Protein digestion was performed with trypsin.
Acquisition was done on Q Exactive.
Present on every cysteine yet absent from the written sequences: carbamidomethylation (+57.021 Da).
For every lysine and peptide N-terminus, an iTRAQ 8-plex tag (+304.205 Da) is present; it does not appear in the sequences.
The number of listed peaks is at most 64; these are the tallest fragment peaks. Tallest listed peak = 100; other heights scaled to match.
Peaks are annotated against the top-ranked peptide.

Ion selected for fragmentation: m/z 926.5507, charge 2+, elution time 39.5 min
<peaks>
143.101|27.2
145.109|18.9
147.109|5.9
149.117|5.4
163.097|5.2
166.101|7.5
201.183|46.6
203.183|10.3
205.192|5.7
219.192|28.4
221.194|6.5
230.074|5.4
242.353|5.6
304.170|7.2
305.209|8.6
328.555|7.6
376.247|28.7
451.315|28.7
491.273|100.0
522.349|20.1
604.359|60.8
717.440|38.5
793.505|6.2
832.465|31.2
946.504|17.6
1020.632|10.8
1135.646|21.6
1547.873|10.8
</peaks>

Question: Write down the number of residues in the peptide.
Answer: The peptide is 12 residues long.

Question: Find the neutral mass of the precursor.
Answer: It comes to 1851.087 Da, via (m/z − 1.00728) × 2.

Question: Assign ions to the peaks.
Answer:
451.315 y1 +K
522.349 y2 +A
793.505 y5 +GTI
1020.632 y7 +NL
1135.646 y8 +N[+0.9840]
376.247 b1 +A
491.273 b2 +D
604.359 b3 +L
717.440 b4 +I
832.465 b5 +N[+0.9840]
946.504 b6 +N
230.074 N[+0.9840]N internal
305.209 intact tag

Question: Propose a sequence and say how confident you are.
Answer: ADLIN[+0.9840]NLGTIAK (99%)